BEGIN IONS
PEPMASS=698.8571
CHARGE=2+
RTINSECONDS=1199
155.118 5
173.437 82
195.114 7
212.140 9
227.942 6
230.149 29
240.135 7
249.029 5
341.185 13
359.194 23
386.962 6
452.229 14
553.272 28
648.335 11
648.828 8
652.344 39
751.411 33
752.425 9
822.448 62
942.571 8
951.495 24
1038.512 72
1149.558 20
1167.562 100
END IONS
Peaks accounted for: [(452.229, "y4"), (553.272, "y5"), (652.344, "y6"), (751.411, "y7"), (822.448, "y8"), (951.495, "y9"), (1038.512, "y10"), (1167.562, "y11"), (648.335, "y12 2+"), (230.149, "b2"), (359.194, "b3"), (1149.558, "y11-H2O"), (212.140, "b2-H2O"), (341.185, "b3-H2O")]
Proposed peptide: TKESEAVVTGYGR, confident
Modifications: none; Molecular formula: C59H97N17O22; Precursor mass error: +0.2 ppm; Share of listed intensity explained: 77%; Cleavages seen: 9 of 12; Protein: Acetyl-coenzyme A carboxylase carboxyl transferase subunit beta (accD, Q187P6); Protein positions: 107-119; Organism: Clostridioides difficile; Neutral mass: 1395.700 Da

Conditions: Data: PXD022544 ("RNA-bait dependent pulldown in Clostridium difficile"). Source organism: Clostridioides difficile 630. Recorded for this sample: strain: 630; material: cell lysate; extract: RNA-bait pull-down eluate (streptavidin beads). Digest: trypsin. Acquisition details: instrument Orbitrap Fusion, fragmentation HCD.